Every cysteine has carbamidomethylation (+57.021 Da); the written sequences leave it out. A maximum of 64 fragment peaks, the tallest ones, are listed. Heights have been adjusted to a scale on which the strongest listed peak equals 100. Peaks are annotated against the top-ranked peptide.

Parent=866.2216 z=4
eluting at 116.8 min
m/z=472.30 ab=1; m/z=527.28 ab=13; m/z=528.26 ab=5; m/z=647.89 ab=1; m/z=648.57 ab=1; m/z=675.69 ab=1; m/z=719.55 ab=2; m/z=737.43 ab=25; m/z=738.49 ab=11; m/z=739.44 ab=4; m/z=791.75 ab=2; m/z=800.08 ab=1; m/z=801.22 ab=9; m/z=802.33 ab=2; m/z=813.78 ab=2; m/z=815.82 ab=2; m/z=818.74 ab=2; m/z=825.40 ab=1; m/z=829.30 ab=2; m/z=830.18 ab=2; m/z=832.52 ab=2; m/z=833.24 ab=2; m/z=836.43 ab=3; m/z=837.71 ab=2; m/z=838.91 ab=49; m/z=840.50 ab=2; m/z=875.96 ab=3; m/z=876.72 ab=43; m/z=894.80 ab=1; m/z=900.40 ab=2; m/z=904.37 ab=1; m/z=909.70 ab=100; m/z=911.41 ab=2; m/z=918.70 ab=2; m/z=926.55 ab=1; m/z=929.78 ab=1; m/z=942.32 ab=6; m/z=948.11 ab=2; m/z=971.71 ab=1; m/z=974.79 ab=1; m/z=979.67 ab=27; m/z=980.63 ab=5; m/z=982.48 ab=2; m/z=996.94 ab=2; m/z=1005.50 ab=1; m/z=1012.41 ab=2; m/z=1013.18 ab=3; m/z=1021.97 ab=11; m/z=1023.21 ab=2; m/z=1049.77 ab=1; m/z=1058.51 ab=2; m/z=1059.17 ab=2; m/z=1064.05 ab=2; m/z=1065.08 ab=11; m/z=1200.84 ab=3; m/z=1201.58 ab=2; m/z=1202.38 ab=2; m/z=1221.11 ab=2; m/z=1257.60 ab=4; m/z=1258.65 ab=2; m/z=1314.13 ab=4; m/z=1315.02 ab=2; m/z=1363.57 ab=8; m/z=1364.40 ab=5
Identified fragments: 838.91: b23^3+; 979.67: b27^3+; 737.43: y8; 527.28: y6; 1021.97: b19^2+; 738.49: y8 M+1; 801.22: b22^3+; 1363.57: b25^2+; 528.26: y6 M+1; 836.43: y9
Best hit: DRVGLIHSLATMPTHPESVPFNLLVPIPGTPVG
Estimated confidence: 0.90
Chemical formula: C158H253N41O44S | Calculated mass: 3460.8541 Da | Error: +0.9 ppm | Explained intensity: 38% | Cleavages seen: 6 of 32 | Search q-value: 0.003 | Observed mass: 3460.857 Da | Order not shown by the fragments: D1-V19, P20-N22, P26-I27, P28-G33

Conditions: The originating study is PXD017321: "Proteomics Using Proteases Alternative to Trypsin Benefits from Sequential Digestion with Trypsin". Organism: Schizosaccharomyces pombe OY26. The sample: strain: oy26; material: whole cell lysate; extract: in-gel digest with AspN. Digestion protease: Asp-N. Peptides were fragmented with CID and the spectra were recorded on LTQ Orbitrap Elite. Fragment m/z values are accurate only to about 0.5.